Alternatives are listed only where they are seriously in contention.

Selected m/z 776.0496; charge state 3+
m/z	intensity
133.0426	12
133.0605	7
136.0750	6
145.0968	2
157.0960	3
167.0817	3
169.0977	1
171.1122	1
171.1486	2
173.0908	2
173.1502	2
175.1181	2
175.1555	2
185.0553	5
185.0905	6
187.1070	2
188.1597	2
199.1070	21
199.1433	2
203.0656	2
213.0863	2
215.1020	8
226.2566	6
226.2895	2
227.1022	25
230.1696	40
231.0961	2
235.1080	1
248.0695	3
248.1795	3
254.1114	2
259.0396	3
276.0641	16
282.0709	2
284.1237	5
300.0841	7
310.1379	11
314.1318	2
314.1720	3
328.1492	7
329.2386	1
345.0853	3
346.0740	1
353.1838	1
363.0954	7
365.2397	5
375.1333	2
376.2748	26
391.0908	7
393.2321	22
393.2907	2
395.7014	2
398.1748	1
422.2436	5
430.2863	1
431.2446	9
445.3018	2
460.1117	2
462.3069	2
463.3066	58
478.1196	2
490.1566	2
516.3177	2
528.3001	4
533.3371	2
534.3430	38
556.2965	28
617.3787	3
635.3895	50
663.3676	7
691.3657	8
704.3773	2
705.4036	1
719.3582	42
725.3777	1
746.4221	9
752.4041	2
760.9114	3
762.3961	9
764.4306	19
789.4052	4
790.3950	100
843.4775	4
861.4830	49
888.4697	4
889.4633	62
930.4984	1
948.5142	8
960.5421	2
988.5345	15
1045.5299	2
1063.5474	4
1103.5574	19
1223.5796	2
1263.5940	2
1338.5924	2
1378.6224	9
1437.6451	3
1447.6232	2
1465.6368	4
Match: [TMT6plex]-YYYAVVDC[Carbamidomethyl]DSPETASK[TMT6plex] 0.99
Modified residues: a TMT 6/10/11-plex tag on the N-terminus, carbamidomethylation on C8 and a TMT 6/10/11-plex tag on K16
Precursor mass error: +1.3 ppm
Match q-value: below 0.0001
Protein's organism: Homo sapiens
Observed mass: 2325.127 Da
Annotated peaks: 133.04 is immonium C(cam), 136.08 is immonium Y, 145.10 is int(TA-CO), 157.10 is int(SP-CO), 167.08 is int(SP-H2O), 171.11 is int(AV), 171.15 is int(VV-CO), 173.09 is int(TA), 185.06 is int(DS-H2O), 185.09 is int(SP), 187.11 is int(VD-CO), 199.11 is int(PE-CO), 199.14 is int(VV), 203.07 is int(DS), 213.09 is int(ET-H2O), 215.10 is int(VD), 227.10 is int(PE), 230.17 is tag ion, 231.10 is int(ET), 235.11 is int(YA), 248.07 is int(DC[Carbamidomethyl]-CO), 276.06 is int(DC[Carbamidomethyl]), 310.14 is int(PET-H2O), 314.13 is int(SPE), 314.17 is int(VVD), 328.15 is int(PET), 345.09 is int(C[Carbamidomethyl]DS-H2O), 363.10 is int(C[Carbamidomethyl]DS), 365.24 is a1, 375.13 is int(VDC[Carbamidomethyl]), 376.27 is y1, 391.09 is int(DC[Carbamidomethyl]D), 393.23 is b1, 422.24 is y6-H2O²⁺, 431.24 is y6²⁺, 445.30 is y2-H2O, 463.31 is y2, 478.12 is int(DC[Carbamidomethyl]DS), 490.16 is int(VDC[Carbamidomethyl]D), 528.30 is a2, 534.34 is y3, 556.30 is b2, 617.38 is y4-H2O, 635.39 is y4, 691.37 is a3, 719.36 is b3, 746.42 is y5-H2O, 762.40 is a4, 764.43 is y5, 790.40 is b4, 843.48 is y6-H2O, 861.48 is y6, 889.46 is b5, 930.50 is y7-H2O, 948.51 is y7, 960.54 is a6, 988.53 is b6, 1045.53 is y8-H2O, 1063.55 is y8, 1103.56 is b7, 1223.58 is y9, 1263.59 is b8, 1338.59 is y10, 1378.62 is b9, 1437.65 is y11, 1447.62 is b10-H2O, 1465.64 is b10

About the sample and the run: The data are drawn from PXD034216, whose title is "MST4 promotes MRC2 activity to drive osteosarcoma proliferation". Derived from Homo sapiens. Sample details: strain: SaOS-2; material: osteosarcoma cells; tmt mix: MST4 overexpression and empty vector control, three replicates each. Enzyme used for proteolysis: trypsin. Peptides were fragmented with HCD and the spectra were recorded on Orbitrap Fusion.